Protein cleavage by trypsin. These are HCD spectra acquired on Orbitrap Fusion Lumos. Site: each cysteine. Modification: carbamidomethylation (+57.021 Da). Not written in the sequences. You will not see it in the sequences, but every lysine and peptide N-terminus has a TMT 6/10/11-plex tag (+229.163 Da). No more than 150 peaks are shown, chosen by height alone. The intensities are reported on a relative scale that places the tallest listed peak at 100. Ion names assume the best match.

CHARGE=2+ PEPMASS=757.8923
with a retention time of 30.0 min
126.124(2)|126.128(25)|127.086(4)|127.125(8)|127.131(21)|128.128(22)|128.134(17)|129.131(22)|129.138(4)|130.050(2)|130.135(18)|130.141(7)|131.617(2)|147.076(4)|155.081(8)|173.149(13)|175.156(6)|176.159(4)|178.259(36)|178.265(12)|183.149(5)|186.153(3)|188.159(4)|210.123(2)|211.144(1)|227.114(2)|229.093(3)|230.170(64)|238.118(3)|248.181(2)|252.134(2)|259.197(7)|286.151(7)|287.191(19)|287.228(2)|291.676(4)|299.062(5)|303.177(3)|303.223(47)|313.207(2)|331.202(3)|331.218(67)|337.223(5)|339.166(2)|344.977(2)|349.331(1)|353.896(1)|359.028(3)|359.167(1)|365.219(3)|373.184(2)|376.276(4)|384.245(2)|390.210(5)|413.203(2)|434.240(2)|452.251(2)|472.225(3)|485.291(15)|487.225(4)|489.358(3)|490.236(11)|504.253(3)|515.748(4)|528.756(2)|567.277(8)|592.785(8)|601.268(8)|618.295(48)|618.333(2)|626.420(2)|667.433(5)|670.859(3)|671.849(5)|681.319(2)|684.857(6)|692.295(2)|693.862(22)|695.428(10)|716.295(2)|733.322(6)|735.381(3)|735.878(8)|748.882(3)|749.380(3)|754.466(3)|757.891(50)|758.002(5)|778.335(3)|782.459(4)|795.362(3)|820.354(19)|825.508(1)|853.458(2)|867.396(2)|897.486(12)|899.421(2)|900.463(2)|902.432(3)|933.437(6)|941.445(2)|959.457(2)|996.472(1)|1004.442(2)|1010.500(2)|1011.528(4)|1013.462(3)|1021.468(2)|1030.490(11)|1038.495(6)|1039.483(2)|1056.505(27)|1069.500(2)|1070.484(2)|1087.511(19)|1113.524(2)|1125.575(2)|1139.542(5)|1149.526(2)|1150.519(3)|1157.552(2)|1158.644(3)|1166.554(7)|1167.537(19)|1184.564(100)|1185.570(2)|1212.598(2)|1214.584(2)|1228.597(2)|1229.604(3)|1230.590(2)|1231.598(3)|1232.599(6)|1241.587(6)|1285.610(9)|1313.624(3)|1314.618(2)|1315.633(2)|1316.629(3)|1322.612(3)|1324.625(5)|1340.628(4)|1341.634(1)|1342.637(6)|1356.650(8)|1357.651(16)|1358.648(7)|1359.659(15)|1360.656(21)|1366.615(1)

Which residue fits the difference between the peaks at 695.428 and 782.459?
It works out to 87.031, which fits serine (S) (residue mass 87.032).

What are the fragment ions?
y1 +Q at 147.076; y2 +R at 303.177; y3 +S at 390.210; y4 +N at 504.253; y5 +N at 618.295; y6 +D at 733.322; y7 +S at 820.354; y8 +L at 933.437; y9 +P at 1030.490; y9^2+ at 515.748; y10 +G at 1087.511; y11 +P at 1184.564; y11^2+ at 592.785; b1 +T at 331.218; b3 +PG at 485.291; b5 +PL at 695.428; b6 +S at 782.459; b7 +D at 897.486; b8 +N at 1011.528; b9 +N at 1125.575; b10 +S at 1212.598; b11^2+ +R at 684.857; y2-NH3 at 286.151; y3-NH3 at 373.184; y4-NH3 at 487.225; y5-NH3 at 601.268; y6-NH3 at 716.295; y9-NH3 at 1013.462; y10-H2O at 1069.500; y10-NH3 at 1070.484; y11-H2O at 1166.554; y11-NH3 at 1167.537; a1 at 303.223; a5 at 667.433; a6 at 754.466; parent-H2O^2+ at 748.882; parent^2+ at 757.891; internal PG-CO at 127.086; internal PG at 155.081; internal PL-CO at 183.149; internal PL at 211.144; internal NN at 229.093; internal PGP at 252.134; internal PGPL at 365.219; internal PLSD at 413.203; internal PGPLS at 452.251; internal NNSR at 472.225; internal PGPLSD at 567.277; whole tag at 230.170; reporter at 126.124; reporter at 126.128; reporter at 127.125; reporter at 127.131; reporter at 128.128; reporter at 128.134; reporter at 129.131; reporter at 129.138; reporter at 130.135; reporter at 130.141; parent-H2O^2+ isotope at 749.380; y11 isotope at 1185.570

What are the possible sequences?
TPGPLSDNNSRQ
Match probability: 99%
Next best: none found